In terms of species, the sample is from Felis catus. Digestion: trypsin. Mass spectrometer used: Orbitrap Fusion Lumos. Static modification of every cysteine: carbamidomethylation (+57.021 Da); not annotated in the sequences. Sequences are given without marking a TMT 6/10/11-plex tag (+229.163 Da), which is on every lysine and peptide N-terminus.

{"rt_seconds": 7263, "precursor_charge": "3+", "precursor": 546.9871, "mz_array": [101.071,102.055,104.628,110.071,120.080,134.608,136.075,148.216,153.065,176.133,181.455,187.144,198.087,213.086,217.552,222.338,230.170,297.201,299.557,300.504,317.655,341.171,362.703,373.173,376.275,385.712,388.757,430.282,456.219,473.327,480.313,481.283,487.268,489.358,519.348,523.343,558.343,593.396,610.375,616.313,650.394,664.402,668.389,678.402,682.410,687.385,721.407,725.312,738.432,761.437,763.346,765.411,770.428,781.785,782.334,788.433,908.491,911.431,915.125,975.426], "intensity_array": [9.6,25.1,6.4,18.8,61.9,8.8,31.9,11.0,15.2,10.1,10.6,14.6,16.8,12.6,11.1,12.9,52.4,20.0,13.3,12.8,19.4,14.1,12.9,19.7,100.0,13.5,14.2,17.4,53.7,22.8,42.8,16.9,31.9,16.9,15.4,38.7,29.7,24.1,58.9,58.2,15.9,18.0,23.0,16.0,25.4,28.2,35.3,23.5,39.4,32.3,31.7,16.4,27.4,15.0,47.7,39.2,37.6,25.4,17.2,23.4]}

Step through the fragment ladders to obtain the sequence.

For precursor m/z 546.9871 and charge 3+: neutral mass 1637.939 Da.

We read the y series from the C-terminus, starting from water plus a proton (19.018):
y1 376.275: +357.257 = K(+229.16)
y2 523.343: +147.068 = F
y3 610.375: +87.032 = S
y4 738.432: +128.057 = Q
Mass difference, last y ion to MH+: 900.51 = a gap that this step does not resolve

Here is the b series, read from the N-terminus and starting from a proton (1.007):
b2 430.282: +429.275 = possibly L/I + S, or T + V, after taking off the terminal +229.16 (order not shown)
b3 558.343: +128.061 = Q
b4 687.385: +129.042 = E
b5 788.433: +101.048 = T

Across the two ladders, b 788.433 to the complement of y 738.432: 113.09 = L/I

Sequence with mass gaps: {429.275}QETLQSFK. L = Leu or Ile.

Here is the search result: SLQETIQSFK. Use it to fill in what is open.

429.275 = (tmt)-SL (calculated 429.279)
The peptide's calculated mass is 1637.939 Da.

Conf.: high, 99%
Peak labels: 376.275 is y1 | 120.080 is Imm-F | 610.375 is y3 | 230.170 is cleaved tag | 738.432 is y4 | 788.433 is b5 | 523.343 is y2 | 721.407 is y4-NH3 | 558.343 is b3 | 687.385 is b4 | 770.428 is b5-H2O | 102.055 is Imm-E | 430.282 is b2 | 101.071 is Imm-Q